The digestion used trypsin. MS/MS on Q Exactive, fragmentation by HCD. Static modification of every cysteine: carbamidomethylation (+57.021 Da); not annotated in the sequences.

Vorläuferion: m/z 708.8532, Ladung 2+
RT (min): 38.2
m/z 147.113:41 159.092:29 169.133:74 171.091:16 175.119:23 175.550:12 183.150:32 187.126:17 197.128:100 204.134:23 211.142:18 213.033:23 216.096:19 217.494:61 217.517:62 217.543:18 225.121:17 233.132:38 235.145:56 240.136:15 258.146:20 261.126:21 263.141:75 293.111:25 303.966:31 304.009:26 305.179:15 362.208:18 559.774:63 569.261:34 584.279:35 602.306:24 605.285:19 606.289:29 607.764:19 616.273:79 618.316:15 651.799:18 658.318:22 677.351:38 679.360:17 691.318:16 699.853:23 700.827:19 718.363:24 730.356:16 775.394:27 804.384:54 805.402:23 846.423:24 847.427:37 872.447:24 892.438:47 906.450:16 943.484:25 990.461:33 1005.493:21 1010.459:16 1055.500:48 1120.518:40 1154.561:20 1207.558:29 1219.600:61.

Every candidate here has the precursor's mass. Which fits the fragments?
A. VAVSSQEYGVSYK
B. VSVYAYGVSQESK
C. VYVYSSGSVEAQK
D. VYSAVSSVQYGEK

C, peptide VYVYSSGSVEAQK.

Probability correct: 99%
Matched peaks: [(147.11, "y_1"), (235.15, "a_2"), (258.15, "y_2-17"), (263.14, "b_2"), (362.21, "b_3"), (699.85, "prec-18^2"), (718.36, "y_7"), (805.40, "y_8"), (892.44, "y_9"), (1055.50, "y_10"), (1154.56, "y_11")]